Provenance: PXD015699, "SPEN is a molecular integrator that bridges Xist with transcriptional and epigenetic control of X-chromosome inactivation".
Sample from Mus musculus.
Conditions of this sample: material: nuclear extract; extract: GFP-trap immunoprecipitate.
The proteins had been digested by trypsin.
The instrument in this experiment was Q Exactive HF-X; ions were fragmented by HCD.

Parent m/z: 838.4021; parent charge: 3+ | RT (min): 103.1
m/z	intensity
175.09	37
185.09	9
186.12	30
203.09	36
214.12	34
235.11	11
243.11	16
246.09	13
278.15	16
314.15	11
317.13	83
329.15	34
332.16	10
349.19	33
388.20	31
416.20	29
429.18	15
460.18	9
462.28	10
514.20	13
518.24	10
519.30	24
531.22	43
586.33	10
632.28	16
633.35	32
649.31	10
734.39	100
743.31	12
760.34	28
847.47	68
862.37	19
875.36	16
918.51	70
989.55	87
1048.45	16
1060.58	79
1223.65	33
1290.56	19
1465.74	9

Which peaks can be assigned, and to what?
278.15 y2 +MK, 349.19 y3 +A, 462.28 y4 +L, 519.30 y5 +G, 734.39 y7 +TN, 847.47 y8 +I, 918.51 y9 +A, 989.55 y10 +A, 1060.58 y11 +A, 1223.65 y12 +Y, 1465.74 y14 +NQ, 203.09 b2 +AM, 317.13 b3 +N, 416.20 b4 +V, 531.22 b5 +D, 1048.45 b9, 1290.56 b11 +NQ, 332.16 y3-NH3, 514.20 b5-NH3, 175.09 a2, 388.20 a4, 185.09 int. PS, 186.12 int. NV-CO, 214.12 int. NV, 235.11 int. SF, 243.11 int. NQ, 246.09 int. MN, 329.15 int. NVD, 518.24 int. PSFW, 632.28 int. PSFWN, 760.34 int. PSFWNQ

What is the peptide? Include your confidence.
#1 AMNVDPSFWNQYAAAITNGLAMK - very strong, 99%

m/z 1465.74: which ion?
The annotation at m/z 1465.74 is y14, which stands for the last 14 residues (NQYAAAITNGLAMK), charge 1+.

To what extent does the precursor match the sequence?
Theoretical m/z 838.4032; mass error -1.4 ppm.

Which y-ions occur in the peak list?
y2, y3, y4, y5, y7, y8, y9, y10, y11, y12 and y14.